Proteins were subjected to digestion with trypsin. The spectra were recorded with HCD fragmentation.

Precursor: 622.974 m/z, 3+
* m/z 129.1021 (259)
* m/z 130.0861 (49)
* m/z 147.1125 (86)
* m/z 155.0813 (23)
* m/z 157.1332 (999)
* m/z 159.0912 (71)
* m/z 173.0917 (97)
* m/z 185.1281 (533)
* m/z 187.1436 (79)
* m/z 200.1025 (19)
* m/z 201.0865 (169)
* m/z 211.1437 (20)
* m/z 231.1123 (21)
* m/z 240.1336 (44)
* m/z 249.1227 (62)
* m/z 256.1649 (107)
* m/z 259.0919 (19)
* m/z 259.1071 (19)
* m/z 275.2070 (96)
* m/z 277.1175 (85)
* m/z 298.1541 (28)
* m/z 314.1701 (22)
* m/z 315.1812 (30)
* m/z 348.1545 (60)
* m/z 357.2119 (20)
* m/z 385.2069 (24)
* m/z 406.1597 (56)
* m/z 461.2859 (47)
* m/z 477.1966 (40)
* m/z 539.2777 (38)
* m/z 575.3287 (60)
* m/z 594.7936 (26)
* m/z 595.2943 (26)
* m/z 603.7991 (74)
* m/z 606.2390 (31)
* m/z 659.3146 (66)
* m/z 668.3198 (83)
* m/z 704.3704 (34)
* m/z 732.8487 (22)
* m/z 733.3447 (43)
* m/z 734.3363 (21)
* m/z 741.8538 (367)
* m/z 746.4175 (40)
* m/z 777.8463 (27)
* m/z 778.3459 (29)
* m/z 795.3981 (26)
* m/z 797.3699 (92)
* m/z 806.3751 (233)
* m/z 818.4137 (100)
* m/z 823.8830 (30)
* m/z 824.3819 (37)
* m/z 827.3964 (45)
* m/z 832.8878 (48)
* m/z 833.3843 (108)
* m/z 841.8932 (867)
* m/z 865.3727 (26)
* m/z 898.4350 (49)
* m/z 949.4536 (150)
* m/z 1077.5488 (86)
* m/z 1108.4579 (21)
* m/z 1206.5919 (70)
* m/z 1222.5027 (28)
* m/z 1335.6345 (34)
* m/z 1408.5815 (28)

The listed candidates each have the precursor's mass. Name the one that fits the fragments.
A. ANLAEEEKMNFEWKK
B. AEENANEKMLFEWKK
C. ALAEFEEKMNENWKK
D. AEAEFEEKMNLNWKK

Final answer: C, ALAEFEEKMNENWKK.

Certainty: very high, 99%
Ion assignments: 129.1021 y1-18 | 130.0861 y1-17 | 147.1125 y1 | 157.1332 a2 | 159.0912 W immonium | 173.0917 int. AE-28 | 185.1281 b2 | 201.0865 int. AE | 249.1227 int. EF-28 | 256.1649 b3 | 259.0919 int. EE | 259.1071 int. EF-18 | 275.2070 y2 | 277.1175 int. EF | 314.1701 int. LAE | 315.1812 int. WK | 348.1545 int. AEF | 357.2119 a4 | 385.2069 b4 | 406.1597 int. EFE | 461.2859 y3 | 477.1966 int. AEFE | 539.2777 y8^2 | 575.3287 y4 | 594.7936 y9-18^2 | 595.2943 y9-18^2 iso1 | 603.7991 y9^2 | 659.3146 y10-18^2 | 668.3198 y10^2 | 704.3704 y5 | 732.8487 y11-18^2 | 733.3447 y11-17^2 | 741.8538 y11^2 | 797.3699 y12-18^2 | 806.3751 y12^2 | 818.4137 y6 | 832.8878 y13-18^2 | 833.3843 y13-17^2 | 841.8932 y13^2 | 898.4350 y14^2 | 949.4536 y7 | 1077.5488 y8 | 1206.5919 y9 | 1335.6345 y10